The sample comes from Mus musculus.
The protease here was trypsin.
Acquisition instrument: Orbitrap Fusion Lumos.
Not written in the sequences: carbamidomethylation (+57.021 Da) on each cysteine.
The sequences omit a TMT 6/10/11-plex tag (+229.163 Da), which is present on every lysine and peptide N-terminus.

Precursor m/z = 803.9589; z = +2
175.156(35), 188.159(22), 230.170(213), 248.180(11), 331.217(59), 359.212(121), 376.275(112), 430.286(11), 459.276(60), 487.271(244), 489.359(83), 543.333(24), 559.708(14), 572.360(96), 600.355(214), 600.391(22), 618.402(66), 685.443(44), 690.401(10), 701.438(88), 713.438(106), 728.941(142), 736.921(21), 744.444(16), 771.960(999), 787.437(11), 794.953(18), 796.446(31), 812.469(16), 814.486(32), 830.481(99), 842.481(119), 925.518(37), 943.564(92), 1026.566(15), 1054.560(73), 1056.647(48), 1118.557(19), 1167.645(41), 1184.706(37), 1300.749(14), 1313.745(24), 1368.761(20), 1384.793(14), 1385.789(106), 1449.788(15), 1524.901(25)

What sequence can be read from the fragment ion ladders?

Neutral mass 1605.903 Da (precursor m/z 803.9589, 2+).

The y series goes from the C-terminus, and its starting value is water plus a proton (19.018):
y1 376.275: +357.257 = K(+229.16)
y2 489.359: +113.084 = L/I
y3 618.402: +129.043 = E
The last y ion falls 988.51 short of MH+, which corresponds to a gap, left open

b fragments, read from the N-terminus, starting with one proton (1.007):
b1 359.212: +358.205 = E with the terminal +229.16
b2 487.271: +128.059 = Q
b3 600.355: +113.084 = L/I
b4 713.438: +113.083 = L/I
b5 842.481: +129.043 = E
b7 1118.557: +276.076 = a gap consistent with E + M(+15.99)
Beyond the last b ion, up to the whole peptide (MH+, less water): 470.34 = a gap consistent with K(+229.16) + L/I

Between the cleavages of b 842.481 and y 618.402, by the precursor mass: 147.03 = M(+15.99)

Peptide match EQIIEM[Oxidation]ELK; calc. mass 1605.905 Da. The masses do not tell L from I, so that choice is not read from the ladders.

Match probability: 0.99
Labelled peaks:
230.170,cleaved tag
331.217,a1
359.212,b1
376.275,y1
459.276,a2
487.271,b2
489.359,y2
572.360,a3
600.355,b3
600.391,y3-18
618.402,y3
685.443,a4
701.438,y4-64
713.438,b4
771.960,prec-64(2+)
794.953,prec-18(2+)
814.486,a5
830.481,y5-64
842.481,b5
925.518,b6-64
943.564,y6-64
1054.560,b7-64
1056.647,y7-64
1118.557,b7
1167.645,b8-64
1184.706,y8-64